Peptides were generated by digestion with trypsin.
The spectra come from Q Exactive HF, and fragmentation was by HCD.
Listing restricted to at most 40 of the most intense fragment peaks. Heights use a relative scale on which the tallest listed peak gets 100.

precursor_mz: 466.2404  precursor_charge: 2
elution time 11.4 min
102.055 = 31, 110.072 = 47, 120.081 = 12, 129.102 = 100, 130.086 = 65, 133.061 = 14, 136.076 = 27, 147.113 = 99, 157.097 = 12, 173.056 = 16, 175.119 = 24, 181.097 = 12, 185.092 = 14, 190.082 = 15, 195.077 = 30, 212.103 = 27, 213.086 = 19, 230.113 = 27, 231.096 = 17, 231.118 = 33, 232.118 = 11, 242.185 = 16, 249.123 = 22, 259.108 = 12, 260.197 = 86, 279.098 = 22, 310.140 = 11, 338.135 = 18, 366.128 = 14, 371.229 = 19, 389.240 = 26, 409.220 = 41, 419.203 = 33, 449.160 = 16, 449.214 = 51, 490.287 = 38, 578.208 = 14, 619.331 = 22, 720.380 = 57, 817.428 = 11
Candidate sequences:
1) NPTETEIK: high
Modifications: none
Formula: C39H66N10O16
Error: +0.5 ppm
Matched intensity: 60%
Bond coverage: 7 of 7
Measured neutral mass: 930.466 Da
Fragment ions: y1 +K (147.11) | y2 +I (260.20) | y3 +E (389.24) | y4 +T (490.29) | y5 +E (619.33) | y6 +T (720.38) | y7 +P (817.43) | y7(2+) (409.22) | b2 +NP (212.10) | y1-H2O (129.10) | y1-NH3 (130.09) | y2-H2O (242.19) | y3-H2O (371.23) | b2-NH3 (195.08) | internal TE-H2O (213.09) | internal TE (231.10) | Imm-E (102.06)